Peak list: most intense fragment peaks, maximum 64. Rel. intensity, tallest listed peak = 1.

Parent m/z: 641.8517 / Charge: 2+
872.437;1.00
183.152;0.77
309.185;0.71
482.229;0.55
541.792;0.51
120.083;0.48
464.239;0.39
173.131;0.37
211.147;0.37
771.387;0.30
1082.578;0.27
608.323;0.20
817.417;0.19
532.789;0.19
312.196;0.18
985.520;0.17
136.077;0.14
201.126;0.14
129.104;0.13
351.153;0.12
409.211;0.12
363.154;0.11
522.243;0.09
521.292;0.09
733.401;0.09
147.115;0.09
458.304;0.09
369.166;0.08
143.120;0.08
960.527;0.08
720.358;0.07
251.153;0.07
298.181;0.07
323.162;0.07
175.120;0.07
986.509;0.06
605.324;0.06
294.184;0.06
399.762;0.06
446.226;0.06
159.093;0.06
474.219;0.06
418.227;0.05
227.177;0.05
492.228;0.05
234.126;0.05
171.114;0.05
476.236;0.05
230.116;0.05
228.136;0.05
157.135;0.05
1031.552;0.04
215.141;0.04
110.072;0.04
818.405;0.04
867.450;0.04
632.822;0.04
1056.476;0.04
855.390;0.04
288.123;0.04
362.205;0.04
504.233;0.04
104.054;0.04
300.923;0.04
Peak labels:
120.08 F immonium
136.08 Y immonium
173.13 a2
175.12 y1
183.15 internal-LP-CO
201.13 b2
211.15 internal-LP
215.14 internal-IT
294.18 internal-PIT-H2O
298.18 b3
312.20 internal-PIT
521.29 y4
532.79 y9-H2O^2
541.79 y9^2
608.32 y5
771.39 y6
872.44 y7
985.52 y8
1082.58 y9
Putative IDs:
  SLPITYSAQFR (prob. 0.99)
Mods: none; Precursor mass error: +13.3 ppm; Intensity explained: 55%; Bond coverage: 7 of 10; Protein match: Phosphoglycerate mutase family (C122C_0018, A0ABM9V534); Protein positions: 78-88; Observed mass: 1281.689 Da; Stretches of unproven order: S1-L2, A8-F10

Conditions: Sample details: material: bacterial cells; medium: meat simulation medium; time: exponential growth phase. Digestion: trypsin. Note that the data were acquired on Q Exactive HF-X with HCD fragmentation.